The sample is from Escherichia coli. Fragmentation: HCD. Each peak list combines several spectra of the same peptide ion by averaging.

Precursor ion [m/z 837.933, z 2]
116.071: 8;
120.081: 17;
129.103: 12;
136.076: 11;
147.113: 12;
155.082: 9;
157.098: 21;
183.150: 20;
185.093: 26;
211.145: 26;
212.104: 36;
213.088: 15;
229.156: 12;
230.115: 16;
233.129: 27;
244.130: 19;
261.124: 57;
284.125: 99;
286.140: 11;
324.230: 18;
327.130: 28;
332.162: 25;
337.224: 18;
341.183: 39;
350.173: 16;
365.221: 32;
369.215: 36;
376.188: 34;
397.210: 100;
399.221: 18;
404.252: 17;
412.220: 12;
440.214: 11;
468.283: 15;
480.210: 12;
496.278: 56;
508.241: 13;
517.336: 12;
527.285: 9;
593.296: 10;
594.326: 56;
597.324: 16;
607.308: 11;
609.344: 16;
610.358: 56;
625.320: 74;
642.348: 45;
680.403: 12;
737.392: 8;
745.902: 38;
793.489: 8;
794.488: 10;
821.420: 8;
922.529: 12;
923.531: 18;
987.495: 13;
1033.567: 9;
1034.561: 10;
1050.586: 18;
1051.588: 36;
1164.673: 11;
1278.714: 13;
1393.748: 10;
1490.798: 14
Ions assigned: [(147.113, "y1"), (404.252, "y4"), (517.336, "y5"), (680.403, "y6"), (793.489, "y7"), (922.529, "y8"), (1050.586, "y9"), (1278.714, "y11"), (1393.748, "y12"), (1490.798, "y13"), (745.902, "y13++"), (185.093, "b2"), (129.103, "y1-H2O"), (1033.567, "y9-NH3"), (737.392, "y13-NH3++"), (157.098, "a2"), (136.076, "immonium Y"), (1034.561, "y9-NH3 iso1")]
Peptide: PSPDN[Deamidated]IQELYLGSLK (confidence 98%)
Explained intensity: 17%
Backbone bonds with an ion: 10 of 14
Source protein: Glycine--tRNA ligase alpha subunit (glyQ, P00960)
Location: 89-103
Residues the ladder does not order: P1-S2, N5-I6, G12-L14